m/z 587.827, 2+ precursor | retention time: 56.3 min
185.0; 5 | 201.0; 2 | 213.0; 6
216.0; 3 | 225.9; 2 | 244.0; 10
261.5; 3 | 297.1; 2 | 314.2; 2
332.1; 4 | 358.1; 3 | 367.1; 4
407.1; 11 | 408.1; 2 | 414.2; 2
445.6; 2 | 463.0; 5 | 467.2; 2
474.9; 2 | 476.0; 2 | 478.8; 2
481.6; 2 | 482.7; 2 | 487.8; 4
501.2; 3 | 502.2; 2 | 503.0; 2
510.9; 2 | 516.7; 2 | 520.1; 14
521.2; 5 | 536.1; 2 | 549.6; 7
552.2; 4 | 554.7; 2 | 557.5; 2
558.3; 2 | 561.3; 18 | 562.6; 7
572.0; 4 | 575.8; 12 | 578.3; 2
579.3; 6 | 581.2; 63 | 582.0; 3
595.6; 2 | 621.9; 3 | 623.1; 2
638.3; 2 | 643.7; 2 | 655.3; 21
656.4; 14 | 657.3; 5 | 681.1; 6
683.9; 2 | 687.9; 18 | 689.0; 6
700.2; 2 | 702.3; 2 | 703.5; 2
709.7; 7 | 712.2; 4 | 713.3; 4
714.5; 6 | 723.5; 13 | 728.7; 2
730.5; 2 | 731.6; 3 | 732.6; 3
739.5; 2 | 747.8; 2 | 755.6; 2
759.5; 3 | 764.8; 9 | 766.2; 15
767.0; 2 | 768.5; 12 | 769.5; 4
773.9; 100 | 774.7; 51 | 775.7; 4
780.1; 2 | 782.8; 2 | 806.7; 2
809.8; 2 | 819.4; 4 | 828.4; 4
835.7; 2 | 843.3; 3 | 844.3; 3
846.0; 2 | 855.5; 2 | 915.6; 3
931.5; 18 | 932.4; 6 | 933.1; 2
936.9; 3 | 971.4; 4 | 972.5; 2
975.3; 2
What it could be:
- [Carbamidomethyl]-GEYLPLLQGK	doubtful, 30%
- GE[Carbamidomethyl]YLPLLQGK	doubtful, 5%
- another sequence or form	leaning, 65%
Same sequence; the site is what is uncertain.
Measured neutral mass: 1173.639 Da
Annotation (top candidate):
mz,ion
655.3,y6
931.5,y8
520.1,b4
768.5,y7
407.1,b3
244.0,b2
932.4,y8 13C
521.2,b4 13C
769.5,y7 13C
332.1,y3
971.4,b8
216.0,a2
972.5,b8 13C
314.2,y3-18
702.3,a6
408.1,b3 13C

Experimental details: Sample conditions: material: liver. The digestion used trypsin. MS/MS fragmentation: CID. MS2 resolution: low (0.5 m/z tolerance).